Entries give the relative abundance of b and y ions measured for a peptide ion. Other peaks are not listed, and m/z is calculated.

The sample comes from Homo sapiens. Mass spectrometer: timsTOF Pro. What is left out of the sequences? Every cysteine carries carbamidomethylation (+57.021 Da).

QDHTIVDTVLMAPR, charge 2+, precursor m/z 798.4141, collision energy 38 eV
272.172	16	y2
343.209	55	y3
381.152	53	b3
474.249	61	y4
482.199	97	b4
587.333	100	y5
595.283	13	b5
686.402	46	y6
694.352	29	b6
787.449	92	y7
809.379	46	b7
902.476	60	y8
1001.545	27	y9
1009.495	12	b9
1114.629	38	y10
1122.579	28	b10
1215.677	47	y11

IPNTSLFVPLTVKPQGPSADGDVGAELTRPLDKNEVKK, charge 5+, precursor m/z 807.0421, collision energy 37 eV
275.208	100	y2
374.276	31	y3
426.235	98	b4
487.287	80	y8(2+)
503.319	12	y4
513.267	76	b5
535.814	34	y9(2+)
617.362	56	y5
626.351	53	b6
664.388	69	y11(2+)
720.930	60	y12(2+)
745.457	46	y6
773.419	93	b7
785.452	15	y13(2+)
818.477	26	b15(2+)
849.481	62	y15(2+)
872.488	87	b8
899.015	14	y16(2+)
956.529	54	y17(2+)
985.039	96	y18(2+)
1042.553	27	y19(2+)
1070.620	12	y9
1078.071	33	y20(2+)
1082.625	14	b10
1118.086	31	b22(2+)
1170.114	50	y22(2+)
1311.180	44	y25(2+)
1375.228	54	y26(2+)

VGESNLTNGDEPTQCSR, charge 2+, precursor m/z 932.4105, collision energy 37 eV
373.172	45	b4
422.182	18	y3
487.215	49	b5
550.240	100	y4
600.299	89	b6
701.346	55	b7
748.341	22	y6
877.383	71	y7
987.438	67	b10
992.410	20	y8
1049.432	47	y9
1116.480	20	b11
1163.475	98	y10
1264.522	69	y11
1377.606	18	y12